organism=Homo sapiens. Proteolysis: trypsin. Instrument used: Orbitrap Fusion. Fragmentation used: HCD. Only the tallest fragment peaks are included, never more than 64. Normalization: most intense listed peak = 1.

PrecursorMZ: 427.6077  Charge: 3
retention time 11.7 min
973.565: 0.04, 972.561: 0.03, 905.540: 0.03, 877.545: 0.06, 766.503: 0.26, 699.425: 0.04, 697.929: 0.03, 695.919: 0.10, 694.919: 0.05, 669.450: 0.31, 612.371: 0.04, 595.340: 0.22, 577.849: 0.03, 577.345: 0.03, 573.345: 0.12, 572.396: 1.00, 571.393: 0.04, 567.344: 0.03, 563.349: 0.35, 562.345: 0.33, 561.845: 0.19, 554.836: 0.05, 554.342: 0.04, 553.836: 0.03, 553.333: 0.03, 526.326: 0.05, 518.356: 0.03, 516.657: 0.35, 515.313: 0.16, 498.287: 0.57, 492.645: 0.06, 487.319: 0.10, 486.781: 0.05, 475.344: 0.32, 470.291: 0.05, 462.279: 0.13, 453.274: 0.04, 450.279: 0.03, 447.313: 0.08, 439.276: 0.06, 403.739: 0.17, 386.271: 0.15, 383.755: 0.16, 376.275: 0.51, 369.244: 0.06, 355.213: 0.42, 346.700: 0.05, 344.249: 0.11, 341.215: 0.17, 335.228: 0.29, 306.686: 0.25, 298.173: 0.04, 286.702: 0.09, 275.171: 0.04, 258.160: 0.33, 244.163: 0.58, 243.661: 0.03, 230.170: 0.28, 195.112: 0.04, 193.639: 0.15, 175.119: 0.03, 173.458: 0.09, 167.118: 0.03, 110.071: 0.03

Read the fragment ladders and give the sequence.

The precursor at m/z 427.6077, charge 3+, has a neutral mass of 1279.801 Da.

Beginning at water plus a proton (19.018), read the y ions from the C-terminus:
y1 376.275: +357.257 = K(+229.16)
y2 475.344: +99.069 = V
y3 572.396: +97.052 = P
y4 669.450: +97.054 = P
y5 766.503: +97.053 = P
MH+ exceeds the last y ion by 514.31, corresponding to possibly E + R, or V + W, after taking off the terminal +229.16

b series, N-terminal residue first, counted from a proton (1.007):
b1 386.271: +385.264 = R with the terminal +229.16
b2 515.313: +129.042 = E
b3 612.371: +97.058 = P
b(n) 905.540: +293.169 = possibly H + R
Delta mass, final b ion to full peptide (MH+ minus water): 357.26 = K(+229.16)

Spectrum assigned to (tmt)-REPPPVK(tmt) (calc. 1279.802 Da).

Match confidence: 99%
Fragment annotation:
  572.396 y3
  498.287 b2-17
  376.275 y1
  355.213 b4^2
  258.160 b2^2
  475.344 y2
  669.450 y4
  335.228 y4^2
  230.170 whole tag
  766.503 y5
  306.686 b3^2
  595.340 b3-17
  403.739 b5^2
  515.313 b2
  383.755 y5^2
  386.271 b1
  193.639 b1^2
  487.319 a2
  286.702 y3^2
  877.545 a6
  346.700 b4-17^2
  298.173 b3-17^2
  612.371 b3
  195.112 int(PP)
  453.274 b6^2
  167.118 int(PP-28)
  905.540 b6